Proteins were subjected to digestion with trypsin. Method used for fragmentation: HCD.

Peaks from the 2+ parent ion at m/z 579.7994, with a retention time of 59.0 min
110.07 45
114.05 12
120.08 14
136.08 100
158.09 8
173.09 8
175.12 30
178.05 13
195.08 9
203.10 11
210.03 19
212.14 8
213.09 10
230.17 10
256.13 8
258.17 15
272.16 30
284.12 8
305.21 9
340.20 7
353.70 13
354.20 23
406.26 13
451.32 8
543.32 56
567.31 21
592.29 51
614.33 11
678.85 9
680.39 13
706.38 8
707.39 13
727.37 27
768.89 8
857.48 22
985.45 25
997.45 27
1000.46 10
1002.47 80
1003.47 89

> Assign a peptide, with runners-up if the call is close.
(tmtpro)-FDLC(cam)GSR
How sure: 90%
Alternative assignments: n/a

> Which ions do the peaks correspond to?
y1	175.12
y5	592.29
b2	567.31
b3	680.39
y1-NH3	158.09
Imm-F	120.08
cleaved tag	305.21

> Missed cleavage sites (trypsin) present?
The peptide contains none.

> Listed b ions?
b2 and b3.

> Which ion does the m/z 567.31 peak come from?
The peak at m/z 567.31 belongs to b2, i.e. the first 2 residues (FD), charge 1+.

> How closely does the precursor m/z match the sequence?
Expected m/z 579.7985; deviation +1.6 ppm.